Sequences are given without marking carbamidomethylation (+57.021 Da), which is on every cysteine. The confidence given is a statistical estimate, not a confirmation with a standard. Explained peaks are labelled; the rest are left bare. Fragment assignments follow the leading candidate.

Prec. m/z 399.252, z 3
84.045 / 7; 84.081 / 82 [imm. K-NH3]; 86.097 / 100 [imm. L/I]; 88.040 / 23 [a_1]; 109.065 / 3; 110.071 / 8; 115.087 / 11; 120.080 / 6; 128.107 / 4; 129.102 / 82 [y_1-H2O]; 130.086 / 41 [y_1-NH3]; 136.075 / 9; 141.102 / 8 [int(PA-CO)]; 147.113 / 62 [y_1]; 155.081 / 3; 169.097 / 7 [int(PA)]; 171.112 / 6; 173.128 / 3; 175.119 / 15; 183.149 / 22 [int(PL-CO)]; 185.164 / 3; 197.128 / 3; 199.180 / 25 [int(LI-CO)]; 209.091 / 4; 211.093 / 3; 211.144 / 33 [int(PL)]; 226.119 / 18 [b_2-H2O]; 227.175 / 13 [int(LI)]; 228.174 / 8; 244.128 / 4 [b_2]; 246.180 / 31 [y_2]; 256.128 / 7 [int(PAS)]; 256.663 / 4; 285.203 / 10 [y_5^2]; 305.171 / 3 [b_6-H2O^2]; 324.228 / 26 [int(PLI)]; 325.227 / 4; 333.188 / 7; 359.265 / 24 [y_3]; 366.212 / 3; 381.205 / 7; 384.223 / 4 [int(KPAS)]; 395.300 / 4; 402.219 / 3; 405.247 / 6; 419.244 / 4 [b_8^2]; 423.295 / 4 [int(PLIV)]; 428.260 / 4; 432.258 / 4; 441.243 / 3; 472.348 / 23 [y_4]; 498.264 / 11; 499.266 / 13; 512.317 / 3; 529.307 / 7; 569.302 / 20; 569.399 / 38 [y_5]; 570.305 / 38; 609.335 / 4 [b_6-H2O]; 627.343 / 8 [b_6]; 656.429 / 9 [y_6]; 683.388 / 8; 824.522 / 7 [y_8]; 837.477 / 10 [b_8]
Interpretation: DKKPASPLIVK, probability 99%
Formula: C55H98N14O15 | Theoretical neutral mass: 1194.7336 Da | Matched intensity: 75% | Cleavages seen: 8 of 10 | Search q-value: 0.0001 | Species: Mus musculus | Order not fixed by the main ion series: D1-K2, P4-A5

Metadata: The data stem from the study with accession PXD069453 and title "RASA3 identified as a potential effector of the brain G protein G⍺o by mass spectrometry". The specimen is from Mus musculus. Whole brain lysate pretreated with GDP or GTPγS; anti-Gαo or control IgG crosslinked-bead IP; short SDS-PAGE gel plug, in-gel trypsin digestion; nanoACQUITY UPLC C18, Q Exactive Plus DDA HCD. Sample conditions: material: whole brain lysate immunoprecipitate; treatment: anti-Gαo IP, GDP; dose: 100 µM nucleotide; extract: gel plug in-gel tryptic digest. Protease: trypsin. Instrument | Q Exactive Plus.